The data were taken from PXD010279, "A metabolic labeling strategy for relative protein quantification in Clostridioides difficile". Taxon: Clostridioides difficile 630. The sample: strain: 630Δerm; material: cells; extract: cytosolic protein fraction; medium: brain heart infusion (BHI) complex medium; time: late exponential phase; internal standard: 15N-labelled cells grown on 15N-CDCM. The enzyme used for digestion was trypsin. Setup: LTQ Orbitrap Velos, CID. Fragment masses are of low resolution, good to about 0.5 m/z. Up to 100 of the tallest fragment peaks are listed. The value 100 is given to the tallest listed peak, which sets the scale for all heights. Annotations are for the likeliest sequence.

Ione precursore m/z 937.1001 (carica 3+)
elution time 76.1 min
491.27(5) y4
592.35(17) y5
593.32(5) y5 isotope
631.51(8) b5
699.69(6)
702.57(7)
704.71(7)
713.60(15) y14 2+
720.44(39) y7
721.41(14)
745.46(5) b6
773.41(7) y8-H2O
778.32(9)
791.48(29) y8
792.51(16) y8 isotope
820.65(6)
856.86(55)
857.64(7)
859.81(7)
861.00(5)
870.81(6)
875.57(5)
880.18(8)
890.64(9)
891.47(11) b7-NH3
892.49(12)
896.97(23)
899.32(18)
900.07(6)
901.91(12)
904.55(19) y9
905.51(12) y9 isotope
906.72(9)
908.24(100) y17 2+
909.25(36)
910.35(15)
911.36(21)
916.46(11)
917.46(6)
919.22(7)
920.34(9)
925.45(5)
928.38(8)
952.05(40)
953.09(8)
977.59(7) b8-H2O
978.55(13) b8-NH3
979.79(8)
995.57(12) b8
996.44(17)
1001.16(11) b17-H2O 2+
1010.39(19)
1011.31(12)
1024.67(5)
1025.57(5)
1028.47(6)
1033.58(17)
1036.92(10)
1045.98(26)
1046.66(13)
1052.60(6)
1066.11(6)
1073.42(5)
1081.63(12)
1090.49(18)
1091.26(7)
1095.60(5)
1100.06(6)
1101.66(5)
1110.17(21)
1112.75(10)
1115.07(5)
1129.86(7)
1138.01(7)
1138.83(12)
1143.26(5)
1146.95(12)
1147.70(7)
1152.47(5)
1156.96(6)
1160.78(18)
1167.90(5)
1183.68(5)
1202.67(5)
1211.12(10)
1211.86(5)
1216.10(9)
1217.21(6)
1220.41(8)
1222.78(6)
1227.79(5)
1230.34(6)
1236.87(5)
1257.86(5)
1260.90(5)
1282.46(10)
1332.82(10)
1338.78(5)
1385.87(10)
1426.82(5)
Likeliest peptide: EFIQLNYSPYEGN[Deamidated]DSFLAGATENTK
Probability correct: 75%
Could also be: EFIQLN[Deamidated]YSPYEGNDSFLAGATENTK (5%)
Same sequence; the site is what is uncertain.
From protein: Formate acetyltransferase (plfB, Q189V5)
Location: 20-44
Precursor neutral mass: 2808.278 Da